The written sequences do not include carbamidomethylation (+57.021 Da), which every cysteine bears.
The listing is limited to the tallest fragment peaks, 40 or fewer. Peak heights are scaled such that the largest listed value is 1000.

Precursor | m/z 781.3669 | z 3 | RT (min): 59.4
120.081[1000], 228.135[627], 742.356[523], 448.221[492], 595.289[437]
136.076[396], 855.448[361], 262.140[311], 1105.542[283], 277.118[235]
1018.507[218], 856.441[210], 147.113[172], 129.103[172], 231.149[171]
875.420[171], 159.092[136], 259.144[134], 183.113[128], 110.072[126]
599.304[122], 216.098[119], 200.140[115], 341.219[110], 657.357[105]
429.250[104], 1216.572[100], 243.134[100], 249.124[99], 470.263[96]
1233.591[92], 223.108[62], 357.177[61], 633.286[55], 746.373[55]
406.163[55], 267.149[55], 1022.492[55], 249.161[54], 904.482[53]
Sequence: LNIEEFEFSQSYLFFWDK
Est. probability: 90%
Modifications: none | Molecular formula: C114H152N22O32 | Precursor mass error: -6.6 ppm | Backbone bonds with an ion: 16 of 17 | Residues the ladder does not order: L1-N2
Explained peaks: [(120.08, "Imm-F"), (129.10, "y1-H2O"), (136.08, "Imm-Y"), (147.11, "y1"), (159.09, "Imm-W"), (200.14, "a2"), (216.10, "y3-NH3²⁺"), (228.14, "b2"), (243.13, "internal IE"), (249.12, "internal EF-CO"), (262.14, "y2"), (277.12, "internal EF"), (341.22, "b3"), (357.18, "internal NIE"), (406.16, "internal EEF"), (448.22, "y3"), (470.26, "b4"), (595.29, "y4"), (599.30, "b5"), (742.36, "y5"), (746.37, "b6"), (855.45, "y6"), (875.42, "b7"), (1018.51, "y7"), (1022.49, "b8"), (1105.54, "y8"), (1216.57, "y9-NH3"), (1233.59, "y9")]

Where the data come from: Sample origin: Homo sapiens. The digesting enzyme was trypsin. Fragmentation was done with HCD.